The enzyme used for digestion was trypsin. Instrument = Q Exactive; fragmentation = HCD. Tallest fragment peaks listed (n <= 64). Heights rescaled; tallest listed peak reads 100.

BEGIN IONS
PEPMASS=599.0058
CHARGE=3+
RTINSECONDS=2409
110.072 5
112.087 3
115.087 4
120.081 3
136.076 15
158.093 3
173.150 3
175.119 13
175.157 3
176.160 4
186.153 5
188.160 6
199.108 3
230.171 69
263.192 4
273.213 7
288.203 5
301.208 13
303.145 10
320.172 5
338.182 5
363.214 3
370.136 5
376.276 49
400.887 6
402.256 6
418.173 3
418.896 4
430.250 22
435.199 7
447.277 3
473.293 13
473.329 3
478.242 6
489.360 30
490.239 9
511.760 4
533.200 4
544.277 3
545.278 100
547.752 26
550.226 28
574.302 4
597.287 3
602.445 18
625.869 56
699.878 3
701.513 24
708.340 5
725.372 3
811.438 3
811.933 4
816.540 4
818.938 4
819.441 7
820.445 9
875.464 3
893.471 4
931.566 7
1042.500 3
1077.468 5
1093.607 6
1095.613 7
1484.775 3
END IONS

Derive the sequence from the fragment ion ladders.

Taking the precursor at m/z 599.0058 with its charge of 3+, we get a neutral mass of 1793.996 Da.

y series (read from the C-terminus; start 19.018, water plus a proton):
y1 376.276: +357.258 = K(+229.16)
y2 489.360: +113.084 = L/I
y3 602.445: +113.085 = L/I
y4 701.513: +99.068 = V
y5 816.540: +115.027 = D
y6 931.566: +115.026 = D
The whole peptide (MH+) lies 863.44 above the last y ion, matching a gap that this step does not resolve

Partial sequence: {863.44}DDVLLK[TMT6plex]. L = Leu or Ile.

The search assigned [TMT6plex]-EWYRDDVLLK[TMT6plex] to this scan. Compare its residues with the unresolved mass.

- [TMT6plex]-EWYR: calculated 863.449, observed 863.44
Total: 1794.008 Da calculated, 1793.996 Da from the precursor.

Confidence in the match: 90%
Explained peaks: 230.171 whole tag, 625.869 y8 2+, 376.276 y1, 489.360 y2, 550.226 internal-YRDD, 701.513 y4, 602.445 y3, 136.076 Imm-Y, 931.566 y6, 435.199 internal-YRD, 816.540 y5, 597.287 b7 2+, 112.087 Imm-R-NH3